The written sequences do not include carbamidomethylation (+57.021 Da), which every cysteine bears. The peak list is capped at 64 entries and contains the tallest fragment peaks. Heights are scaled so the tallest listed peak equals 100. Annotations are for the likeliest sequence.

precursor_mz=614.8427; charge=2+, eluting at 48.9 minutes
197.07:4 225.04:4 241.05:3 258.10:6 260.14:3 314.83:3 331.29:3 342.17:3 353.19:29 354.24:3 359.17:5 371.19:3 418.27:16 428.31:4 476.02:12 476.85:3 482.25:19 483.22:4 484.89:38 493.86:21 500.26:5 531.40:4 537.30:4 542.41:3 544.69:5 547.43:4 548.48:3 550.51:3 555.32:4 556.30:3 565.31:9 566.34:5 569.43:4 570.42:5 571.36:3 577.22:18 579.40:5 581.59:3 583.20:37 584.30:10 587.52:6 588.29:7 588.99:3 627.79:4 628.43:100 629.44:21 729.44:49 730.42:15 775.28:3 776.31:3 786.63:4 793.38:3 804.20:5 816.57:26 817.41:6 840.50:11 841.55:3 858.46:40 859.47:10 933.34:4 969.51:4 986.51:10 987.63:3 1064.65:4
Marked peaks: 225.04 b2-H2O; 260.14 y2; 314.83 y6++; 331.29 y3; 353.19 b3-H2O; 371.19 b3; 418.27 y4; 482.25 b4-H2O; 484.89 y9-H2O++; 493.86 y9++; 500.26 b4; 531.40 y5; 583.20 b5-H2O; 628.43 y6; 629.44 y6 iso1; 729.44 y7; 730.42 y7 iso1; 793.38 b7-H2O; 840.50 y8-H2O; 858.46 y8; 859.47 y8 iso1; 986.51 y9; 987.63 y9 iso1; 1064.65 b10-H2O
Potential peptides:
- ELQETPLSALK: 99%
Modifications: none; Elemental formula: C54H93N13O19; Monoisotopic mass: 1227.6711 Da; Share of listed intensity explained: 68%; Bonds covered: 8 of 10; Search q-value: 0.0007; Precursor neutral mass: 1227.671 Da; Residues the ladder does not order: E1-L2, L10-K11

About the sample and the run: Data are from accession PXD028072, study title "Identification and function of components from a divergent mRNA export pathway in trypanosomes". The sample under study is from Trypanosoma cruzi Dm28c. Sample details: strain: Dm28c; genotype: wild type. Protein digestion was performed with trypsin. MS instrument: LTQ Orbitrap XL ETD. Low-resolution MS/MS; allow 0.5 m/z on fragment masses.